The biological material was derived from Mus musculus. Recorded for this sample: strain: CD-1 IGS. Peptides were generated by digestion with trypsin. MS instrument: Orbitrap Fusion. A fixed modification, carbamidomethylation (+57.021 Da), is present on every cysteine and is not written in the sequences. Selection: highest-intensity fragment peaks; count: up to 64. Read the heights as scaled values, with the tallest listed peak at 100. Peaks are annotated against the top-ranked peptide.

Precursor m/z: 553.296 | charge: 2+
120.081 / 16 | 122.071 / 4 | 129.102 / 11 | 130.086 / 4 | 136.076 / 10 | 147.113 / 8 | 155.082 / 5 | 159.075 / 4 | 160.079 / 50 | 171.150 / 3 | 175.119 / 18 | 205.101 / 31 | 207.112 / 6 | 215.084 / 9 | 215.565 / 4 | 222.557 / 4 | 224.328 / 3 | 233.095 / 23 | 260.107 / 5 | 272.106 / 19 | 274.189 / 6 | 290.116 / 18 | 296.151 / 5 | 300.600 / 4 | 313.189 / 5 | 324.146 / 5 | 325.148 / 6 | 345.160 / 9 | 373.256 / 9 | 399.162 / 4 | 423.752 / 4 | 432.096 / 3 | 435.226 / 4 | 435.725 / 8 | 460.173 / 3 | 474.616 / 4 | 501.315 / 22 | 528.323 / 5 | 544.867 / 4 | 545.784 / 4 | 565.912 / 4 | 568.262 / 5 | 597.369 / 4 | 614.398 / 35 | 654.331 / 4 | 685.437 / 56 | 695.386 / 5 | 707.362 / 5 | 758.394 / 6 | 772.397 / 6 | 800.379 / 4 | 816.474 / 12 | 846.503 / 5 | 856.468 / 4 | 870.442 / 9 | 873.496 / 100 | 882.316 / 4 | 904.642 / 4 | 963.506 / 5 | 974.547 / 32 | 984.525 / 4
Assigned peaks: 159.075 TG internal; 175.119 y1; 205.101 a2; 215.084 b2-H2O; 233.095 b2; 260.107 GMA internal; 272.106 b3-H2O; 274.189 y2; 290.116 b3; 313.189 ALQ internal; 373.256 y3; 501.315 y4; 597.369 y5-NH3; 614.398 y5; 685.437 y6; 816.474 y7; 856.468 y8-NH3; 873.496 y8; 974.547 y9
Interpretation: MTGMALQVVR
Certainty: near certain
Also possible: n/a
Mods: none
Elemental formula: C46H84N14O13S2
Matched intensity: 60%
Bond coverage: 9 of 9
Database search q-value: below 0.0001
Organism: Mus musculus
Stretches of unproven order: none